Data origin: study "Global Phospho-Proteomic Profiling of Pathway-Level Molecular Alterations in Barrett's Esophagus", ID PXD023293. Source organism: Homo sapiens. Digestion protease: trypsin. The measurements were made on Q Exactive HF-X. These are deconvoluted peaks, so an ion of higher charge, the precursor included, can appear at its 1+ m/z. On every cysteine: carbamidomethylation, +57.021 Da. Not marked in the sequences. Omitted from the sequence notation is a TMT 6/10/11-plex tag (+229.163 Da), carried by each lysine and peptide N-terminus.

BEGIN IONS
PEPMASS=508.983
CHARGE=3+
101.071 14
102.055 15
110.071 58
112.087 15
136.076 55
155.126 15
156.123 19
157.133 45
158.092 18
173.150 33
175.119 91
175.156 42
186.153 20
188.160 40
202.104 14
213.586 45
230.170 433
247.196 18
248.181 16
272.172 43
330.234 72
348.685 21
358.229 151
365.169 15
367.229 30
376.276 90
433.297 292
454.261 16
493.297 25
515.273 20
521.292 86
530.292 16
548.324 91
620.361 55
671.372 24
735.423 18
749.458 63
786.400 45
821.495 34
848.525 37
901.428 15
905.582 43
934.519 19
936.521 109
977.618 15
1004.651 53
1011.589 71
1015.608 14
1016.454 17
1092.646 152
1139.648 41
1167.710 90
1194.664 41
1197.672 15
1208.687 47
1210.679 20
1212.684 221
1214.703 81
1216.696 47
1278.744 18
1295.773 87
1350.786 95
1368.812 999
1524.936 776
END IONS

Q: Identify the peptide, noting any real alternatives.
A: QYVKDGK
Conf.: 99%

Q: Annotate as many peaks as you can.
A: 101.071 (Imm-Q) | 136.076 (Imm-Y) | 230.170 (tag ion) | 330.234 (a1) | 358.229 (b1) | 376.276 (y1) | 433.297 (y2) | 493.297 (a2) | 521.292 (b2) | 548.324 (y3) | 620.361 (b3) | 735.423 (YVKD internal) | 905.582 (y4) | 977.618 (b4) | 1004.651 (y5) | 1092.646 (b5) | 1167.710 (y6) | 1524.936 (precursor)